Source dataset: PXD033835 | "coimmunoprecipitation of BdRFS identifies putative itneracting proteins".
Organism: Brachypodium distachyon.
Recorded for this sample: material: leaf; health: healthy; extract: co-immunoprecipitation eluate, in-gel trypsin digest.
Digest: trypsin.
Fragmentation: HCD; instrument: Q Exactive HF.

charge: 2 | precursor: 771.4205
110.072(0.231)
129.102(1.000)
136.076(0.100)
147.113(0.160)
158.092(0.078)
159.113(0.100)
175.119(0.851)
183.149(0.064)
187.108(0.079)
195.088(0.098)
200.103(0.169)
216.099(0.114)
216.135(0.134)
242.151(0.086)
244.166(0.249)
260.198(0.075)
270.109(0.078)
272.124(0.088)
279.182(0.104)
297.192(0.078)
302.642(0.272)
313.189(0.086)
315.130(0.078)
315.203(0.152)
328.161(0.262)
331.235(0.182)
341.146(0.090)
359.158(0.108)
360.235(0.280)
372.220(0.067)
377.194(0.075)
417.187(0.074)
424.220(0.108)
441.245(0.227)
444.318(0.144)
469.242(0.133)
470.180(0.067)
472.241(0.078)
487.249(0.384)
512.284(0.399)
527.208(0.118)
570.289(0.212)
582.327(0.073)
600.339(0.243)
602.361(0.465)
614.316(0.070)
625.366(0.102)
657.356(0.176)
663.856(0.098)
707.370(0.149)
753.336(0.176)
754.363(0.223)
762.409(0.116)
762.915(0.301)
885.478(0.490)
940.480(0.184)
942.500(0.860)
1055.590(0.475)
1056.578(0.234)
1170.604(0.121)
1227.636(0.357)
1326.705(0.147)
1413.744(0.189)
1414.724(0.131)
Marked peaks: 175.119 y1 | 360.235 y3 | 602.361 y5 | 885.478 y8 | 942.500 y9 | 1055.590 y10 | 1170.604 y11 | 1227.636 y12 | 614.316 y12^2 | 1326.705 y13 | 663.856 y13^2 | 1413.744 y14 | 707.370 y14^2 | 216.135 b2 | 315.203 b3 | 372.220 b4 | 487.249 b5 | 600.339 b6 | 657.356 b7 | 940.480 b10 | 158.092 y1-NH3 | 297.192 b3-H2O | 469.242 b5-H2O | 582.327 b6-H2O | 762.409 parent-H2O^2 | 762.915 parent-NH3^2 | 159.113 int SV-CO | 187.108 int SV | 272.124 int VGD | 341.146 int GPAD | 359.158 int SVGD
Proposed peptides:
- KSVGDLGPADLEGKR (confidence 0.99)
Precursor error: +3.6 ppm
Intensity explained: 55%
Bond coverage: 10 of 14
Measured neutral mass: 1540.826 Da
Residues whose order the peaks leave open: P8-D10, L11-E12, G13-K14